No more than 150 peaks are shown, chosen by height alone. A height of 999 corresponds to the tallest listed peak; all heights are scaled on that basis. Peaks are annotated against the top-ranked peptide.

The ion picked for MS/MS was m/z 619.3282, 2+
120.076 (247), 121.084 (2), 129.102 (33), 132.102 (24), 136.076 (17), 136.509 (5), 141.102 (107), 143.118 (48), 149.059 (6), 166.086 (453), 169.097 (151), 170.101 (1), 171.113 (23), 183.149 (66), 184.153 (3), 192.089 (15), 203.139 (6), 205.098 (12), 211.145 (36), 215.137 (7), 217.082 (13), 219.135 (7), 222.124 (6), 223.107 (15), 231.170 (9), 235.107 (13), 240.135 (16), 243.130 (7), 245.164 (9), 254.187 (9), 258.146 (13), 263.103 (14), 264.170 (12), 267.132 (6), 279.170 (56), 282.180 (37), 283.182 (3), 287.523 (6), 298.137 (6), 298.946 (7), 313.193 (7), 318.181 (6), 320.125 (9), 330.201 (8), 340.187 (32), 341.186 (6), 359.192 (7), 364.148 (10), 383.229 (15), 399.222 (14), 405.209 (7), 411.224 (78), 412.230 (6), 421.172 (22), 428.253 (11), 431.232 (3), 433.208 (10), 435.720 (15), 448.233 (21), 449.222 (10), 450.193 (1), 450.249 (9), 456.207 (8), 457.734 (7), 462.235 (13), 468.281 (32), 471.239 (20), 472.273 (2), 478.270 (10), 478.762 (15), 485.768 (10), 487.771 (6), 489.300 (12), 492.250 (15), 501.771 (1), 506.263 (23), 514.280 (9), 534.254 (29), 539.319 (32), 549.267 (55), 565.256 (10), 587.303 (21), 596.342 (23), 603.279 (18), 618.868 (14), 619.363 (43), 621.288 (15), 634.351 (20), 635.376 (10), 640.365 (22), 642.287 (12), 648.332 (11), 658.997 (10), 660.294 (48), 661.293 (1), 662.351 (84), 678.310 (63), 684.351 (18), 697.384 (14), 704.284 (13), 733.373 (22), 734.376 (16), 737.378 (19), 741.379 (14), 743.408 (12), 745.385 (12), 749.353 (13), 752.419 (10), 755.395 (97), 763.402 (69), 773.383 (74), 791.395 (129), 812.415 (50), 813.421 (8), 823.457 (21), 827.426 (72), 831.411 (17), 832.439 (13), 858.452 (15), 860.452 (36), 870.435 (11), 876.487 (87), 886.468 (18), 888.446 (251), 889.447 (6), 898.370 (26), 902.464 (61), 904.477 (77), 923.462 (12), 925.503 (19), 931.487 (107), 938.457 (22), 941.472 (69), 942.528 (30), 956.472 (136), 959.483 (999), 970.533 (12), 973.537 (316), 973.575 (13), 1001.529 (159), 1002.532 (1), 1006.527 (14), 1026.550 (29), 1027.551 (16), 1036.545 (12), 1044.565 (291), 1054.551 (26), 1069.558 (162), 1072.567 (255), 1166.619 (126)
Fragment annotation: 141.102 -> a2 | 143.118 -> GI-CO internal | 166.086 -> y1 | 169.097 -> b2 | 170.101 -> b2 13C | 171.113 -> GI internal | 183.149 -> PI-CO internal | 184.153 -> PI-CO internal 13C | 205.098 -> FG internal | 211.145 -> PI internal | 217.082 -> TD internal | 235.107 -> DF-CO internal | 240.135 -> EK-H2O internal | 254.187 -> a3 | 258.146 -> EK internal | 263.103 -> DF internal | 264.170 -> b3-H2O | 279.170 -> y2 | 282.180 -> b3 | 283.182 -> b3 13C | 318.181 -> y3-H2O | 320.125 -> DFG internal | 340.187 -> PIE internal | 359.192 -> EKT internal | 364.148 -> TDF internal | 383.229 -> a4 | 405.209 -> y7-H2O^2 | 411.224 -> b4 | 412.230 -> b4 13C | 421.172 -> TDFG internal | 433.208 -> DFGI internal | 468.281 -> PIEK internal | 471.239 -> b9-H2O^2 | 472.273 -> IEKT internal | 539.319 -> b5 | 640.365 -> b6 | 684.351 -> PIEKTD internal | 737.378 -> b7-H2O | 755.395 -> b7 | 827.426 -> y7 | 902.464 -> b8 | 931.487 -> a9 | 938.457 -> y8-H2O | 941.472 -> b9-H2O | 956.472 -> y8 | 959.483 -> b9 | 1044.565 -> a10 | 1054.551 -> b10-H2O | 1069.558 -> y9 | 1072.567 -> b10 | 1166.619 -> y10
Hits:
#1 APIEKTDFGIF 99%
Mods: none
Mass error: +2.3 ppm
Intensity explained: 58%
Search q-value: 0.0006
From protein: Methylcrotonoyl-CoA carboxylase beta chain, mitochondrial (MCCC2, Q9HCC0)
Residues: 551-561
Precursor neutral mass: 1236.642 Da
Residues whose order the peaks leave open: none

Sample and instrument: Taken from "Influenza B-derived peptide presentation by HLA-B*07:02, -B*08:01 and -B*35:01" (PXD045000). This one is from Homo sapiens. Sample conditions: strain: C1R.B*07:02; material: B-lymphoblastoid cells; genotype: transfected with HLA-B*07:02; treatment: uninfected; extract: HLA class I peptides immunopurified with W6/32 antibody; fraction: pool 8. The samples were not digested with a protease. Spectrometer: Q Exactive.